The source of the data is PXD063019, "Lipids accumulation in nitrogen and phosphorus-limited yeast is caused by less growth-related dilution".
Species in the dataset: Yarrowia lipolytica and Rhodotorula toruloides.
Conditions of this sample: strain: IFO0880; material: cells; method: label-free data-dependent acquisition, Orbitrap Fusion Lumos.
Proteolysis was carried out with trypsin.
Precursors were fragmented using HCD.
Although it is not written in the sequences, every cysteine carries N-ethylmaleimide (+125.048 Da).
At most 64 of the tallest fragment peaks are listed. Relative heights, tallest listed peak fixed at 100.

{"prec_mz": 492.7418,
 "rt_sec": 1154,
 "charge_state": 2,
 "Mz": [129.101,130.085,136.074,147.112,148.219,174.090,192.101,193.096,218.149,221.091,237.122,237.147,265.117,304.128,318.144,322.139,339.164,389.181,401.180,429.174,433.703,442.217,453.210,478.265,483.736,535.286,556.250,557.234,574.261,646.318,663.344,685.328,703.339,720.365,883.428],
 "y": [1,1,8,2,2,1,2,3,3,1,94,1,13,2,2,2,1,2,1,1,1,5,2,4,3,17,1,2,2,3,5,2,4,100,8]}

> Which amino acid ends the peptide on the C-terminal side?
The residue is lysine (K).

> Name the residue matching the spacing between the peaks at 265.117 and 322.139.
It works out to 57.022, which fits glycine (G) (residue mass 57.021).

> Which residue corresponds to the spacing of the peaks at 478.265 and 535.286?
Spacing 57.021 -> glycine (G), residue mass 57.021.

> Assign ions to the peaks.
{"y1-H2O": 129.101, "y1-NH3": 130.085, "imm Y": 136.074, "y1": 147.112, "internal YG-CO": 193.096, "y2": 218.149, "internal YG": 221.091, "a2": 237.122, "b2": 265.117, "b3-H2O": 304.128, "internal GPY": 318.144, "b3": 322.139, "internal GPYA": 389.181, "y8-NH3²⁺": 433.703, "y8²⁺": 442.217, "y4": 478.265, "p-H2O²⁺": 483.736, "y5": 535.286, "y6-NH3": 646.318, "y6": 663.344, "y7-NH3": 703.339, "y7": 720.365, "y8": 883.428}

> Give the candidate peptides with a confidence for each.
TYGQGPYAK - very strong

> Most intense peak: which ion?
m/z 720.365 is labelled y7, which refers to the last 7 residues (GQGPYAK), charge 1+.

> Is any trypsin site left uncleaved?
No.

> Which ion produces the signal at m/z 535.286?
That's y5 at m/z 535.286, in other words the last 5 residues (GPYAK), charge 1+.